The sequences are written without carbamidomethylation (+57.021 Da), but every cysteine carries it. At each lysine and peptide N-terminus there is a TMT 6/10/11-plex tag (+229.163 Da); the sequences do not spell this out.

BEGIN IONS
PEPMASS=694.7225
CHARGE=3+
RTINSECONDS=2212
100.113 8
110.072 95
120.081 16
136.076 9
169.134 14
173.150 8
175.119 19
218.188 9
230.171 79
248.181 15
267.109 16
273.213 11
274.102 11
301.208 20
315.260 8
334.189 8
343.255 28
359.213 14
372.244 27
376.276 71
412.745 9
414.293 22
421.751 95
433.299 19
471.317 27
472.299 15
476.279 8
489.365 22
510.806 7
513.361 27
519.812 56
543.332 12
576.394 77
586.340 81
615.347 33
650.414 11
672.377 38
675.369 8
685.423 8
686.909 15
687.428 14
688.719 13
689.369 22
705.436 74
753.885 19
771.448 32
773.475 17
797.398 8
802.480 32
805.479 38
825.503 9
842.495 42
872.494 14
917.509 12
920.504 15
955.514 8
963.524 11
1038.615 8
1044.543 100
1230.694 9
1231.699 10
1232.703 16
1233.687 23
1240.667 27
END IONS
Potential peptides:
- EIAEVTGDPVHESLK: 99%
Molecular formula: C86[13C]8H154N20[15N]2O30 | Mass error: +2.2 ppm | Bond coverage: 12 of 14 | From protein: Malonyl-CoA decarboxylase, mitochondrial (Mlycd, Q920F5) | Protein positions: 361-375 | Measured neutral mass: 2081.146 Da
Peak labels:
- imm H, 110.07
- intact tag, 230.17
- internal HE, 267.11
- internal TGD, 274.10
- internal PVH, 334.19
- b1, 359.21
- y1, 376.28
- y5-H2O(2+), 412.75
- y5(2+), 421.75
- b2, 472.30
- y2, 489.37
- y7-H2O(2+), 510.81
- y7(2+), 519.81
- b3, 543.33
- y3, 576.39
- b4, 672.38
- y4-H2O, 687.43
- prec-H2O(3+), 688.72
- b11(2+), 689.37
- y4, 705.44
- b12(2+), 753.89
- b5, 771.45
- b13(2+), 797.40
- y5, 842.50
- b6, 872.49
- y7, 1038.62
- b8, 1044.54
- b10, 1240.67

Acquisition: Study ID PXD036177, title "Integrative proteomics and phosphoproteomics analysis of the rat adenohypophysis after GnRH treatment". The sample originates from Rattus norvegicus. Recorded for this sample: material: adenohypophysis; multiplexed conditions: negative control and GnRH (gonadorelin) treated. Protein digestion was performed with trypsin. Acquisition details: instrument Q Exactive HF, fragmentation HCD.